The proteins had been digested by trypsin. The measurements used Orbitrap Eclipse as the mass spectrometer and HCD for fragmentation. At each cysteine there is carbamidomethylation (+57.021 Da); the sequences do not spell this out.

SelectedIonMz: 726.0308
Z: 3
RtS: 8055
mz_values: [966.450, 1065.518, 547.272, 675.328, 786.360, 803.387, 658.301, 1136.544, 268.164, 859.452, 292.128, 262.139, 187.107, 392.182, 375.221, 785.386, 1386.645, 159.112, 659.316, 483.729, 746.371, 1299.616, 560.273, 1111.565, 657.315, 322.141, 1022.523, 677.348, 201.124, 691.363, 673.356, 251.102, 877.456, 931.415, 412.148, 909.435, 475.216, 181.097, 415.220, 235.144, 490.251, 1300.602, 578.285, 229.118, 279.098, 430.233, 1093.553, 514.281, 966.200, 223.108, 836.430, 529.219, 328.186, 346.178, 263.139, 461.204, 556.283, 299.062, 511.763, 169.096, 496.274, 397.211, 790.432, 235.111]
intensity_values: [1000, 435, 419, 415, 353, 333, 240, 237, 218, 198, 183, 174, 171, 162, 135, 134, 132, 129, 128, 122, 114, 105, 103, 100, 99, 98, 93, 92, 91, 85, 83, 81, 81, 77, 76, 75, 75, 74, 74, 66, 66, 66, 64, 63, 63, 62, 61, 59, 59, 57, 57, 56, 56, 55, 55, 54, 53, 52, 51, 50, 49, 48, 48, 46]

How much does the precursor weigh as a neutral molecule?
Computed: 2175.071 Da. Method: (m/z − 1.00728) × 3.

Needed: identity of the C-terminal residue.
K = lysine.

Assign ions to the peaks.
262.139 y2 +DK; 375.221 y3 +L; 490.251 y4 +D; 547.272 y5 +G; 675.328 y6 +Q; 803.387 y7 +Q; 966.450 y8 +Y; 483.729 y8^2; 1065.518 y9 +V; 1136.544 y10 +A; 1299.616 y11 +Y; 1386.645 y12 +S; 187.107 b2 +VS; 514.281 b5 +VLD; 677.348 b6 +Y; 790.432 b7 +L; 877.456 b8 +S; 1111.565 b10 +YA; 657.315 y6-H2O; 658.301 y6-NH3; 786.360 y7-NH3; 475.216 y8-NH3^2; 560.273 y10-NH3^2; 169.096 b2-H2O; 268.164 b3-H2O; 496.274 b5-H2O; 859.452 b8-H2O; 1022.523 b9-H2O; 1093.553 b10-H2O; 159.112 a2; 201.124 internal-LS; 223.108 internal-SY-CO; 229.118 internal-LD; 235.144 internal-VY-CO; 251.102 internal-SY; 263.139 internal-VY; 279.098 internal-DY; 292.128 internal-YQ; 322.141 internal-SYA; 328.186 internal-VLD; 392.182 internal-LDY; 415.220 internal-SVLD

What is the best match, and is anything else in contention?
VSVLDYLSYAVYQQGDLDK [0.99]

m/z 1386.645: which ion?
m/z 1386.645 represents y12, namely the last 12 residues (SYAVYQQGDLDK), charge 1+.